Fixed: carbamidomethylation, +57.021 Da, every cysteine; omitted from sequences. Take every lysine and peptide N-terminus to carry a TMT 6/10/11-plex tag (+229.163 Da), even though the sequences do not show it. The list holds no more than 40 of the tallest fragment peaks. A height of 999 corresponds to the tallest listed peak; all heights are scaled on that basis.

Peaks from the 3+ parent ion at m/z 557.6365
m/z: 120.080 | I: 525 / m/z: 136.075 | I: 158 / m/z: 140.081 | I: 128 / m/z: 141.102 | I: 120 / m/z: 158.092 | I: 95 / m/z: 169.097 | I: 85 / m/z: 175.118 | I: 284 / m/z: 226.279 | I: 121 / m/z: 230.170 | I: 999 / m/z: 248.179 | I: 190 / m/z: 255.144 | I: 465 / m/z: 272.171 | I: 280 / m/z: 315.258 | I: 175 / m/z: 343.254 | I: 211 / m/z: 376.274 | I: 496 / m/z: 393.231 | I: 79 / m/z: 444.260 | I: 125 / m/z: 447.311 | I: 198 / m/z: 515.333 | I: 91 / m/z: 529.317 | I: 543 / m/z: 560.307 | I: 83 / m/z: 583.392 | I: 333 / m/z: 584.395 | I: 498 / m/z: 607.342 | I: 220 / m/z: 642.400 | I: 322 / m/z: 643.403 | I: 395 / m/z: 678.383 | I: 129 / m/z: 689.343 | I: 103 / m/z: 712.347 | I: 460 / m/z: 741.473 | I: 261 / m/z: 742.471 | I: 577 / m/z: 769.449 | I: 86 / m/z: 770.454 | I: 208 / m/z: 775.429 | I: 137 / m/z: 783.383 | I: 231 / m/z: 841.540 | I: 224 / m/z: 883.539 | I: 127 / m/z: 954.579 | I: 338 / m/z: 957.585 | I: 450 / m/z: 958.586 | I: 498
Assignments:
- 120.080: imm. F
- 136.075: imm. Y
- 230.170: whole tag
- 376.274: y1
- 393.231: b1
- 447.311: y2
- 607.342: y3
- 678.383: y4
- 712.347: b4
- 775.429: y5
- 783.383: b5
Rank 1: YFGDALPACAK (0.99)
Modified residues: only the fixed ones
Formula: C71[13C]8H121N15[15N]2O20S
Theoretical neutral mass: 1669.8904 Da
Precursor error: -1.6 ppm
Matched intensity: 33%
Protein match: ATP-dependent DNA helicase Q5 (RECQL5, O94762)
Taxon: Homo sapiens
Measured neutral mass: 1669.888 Da

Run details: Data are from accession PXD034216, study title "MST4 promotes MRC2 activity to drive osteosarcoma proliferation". Derived from Homo sapiens. Digestion of the proteins employed trypsin. Measured on Orbitrap Fusion (HCD).